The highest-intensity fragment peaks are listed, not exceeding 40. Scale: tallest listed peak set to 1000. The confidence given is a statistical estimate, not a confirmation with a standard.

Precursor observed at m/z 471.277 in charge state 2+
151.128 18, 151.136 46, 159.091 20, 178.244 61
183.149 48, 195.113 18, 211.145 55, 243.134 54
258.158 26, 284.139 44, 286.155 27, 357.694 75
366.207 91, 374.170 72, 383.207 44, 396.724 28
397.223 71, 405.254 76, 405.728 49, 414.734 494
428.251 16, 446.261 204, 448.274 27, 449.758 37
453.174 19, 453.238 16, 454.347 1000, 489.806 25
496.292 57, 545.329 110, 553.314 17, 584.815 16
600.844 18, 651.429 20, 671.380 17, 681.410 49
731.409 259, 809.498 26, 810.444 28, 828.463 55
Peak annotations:
446.261 → y4+
545.329 → y5+
731.409 → y6+
366.207 → y6++
828.463 → y7+
414.734 → y7++
211.145 → b2+
397.223 → b3+
496.292 → b4+
553.314 → b5+
681.410 → b6+
810.444 → b7+
405.728 → b7++
243.134 → y2-H2O+
428.251 → y4-H2O+
357.694 → y6-NH3++
396.724 → b7-H2O++
183.149 → a2+
258.158 → int(WV-CO)
284.139 → int(PW)
286.155 → int(WV)
383.207 → int(PWV)
159.091 → imm(W)
Assignment: LPWVGKEL - 0.99
PTMs: none; Chemical formula: C46H72N10O11; Bonds covered: 7 of 7; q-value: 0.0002; Source protein: Nuclear cap-binding protein subunit 1 (NCBP1, Q09161); Species: Homo sapiens; Order not fixed by the main ion series: none

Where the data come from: This one is from Homo sapiens. Sample details: material: CD34-enriched hematopoietic progenitor cells from mobilized blood; clinical group: benign (no hematological malignancy); extract: HLA class I peptides (W6/32 immunoaffinity); method: nano-LC-MS/MS, Orbitrap Fusion Lumos, CID, positive. Data were acquired on peptides that had not been treated with a protease. Acquired with CID fragmentation.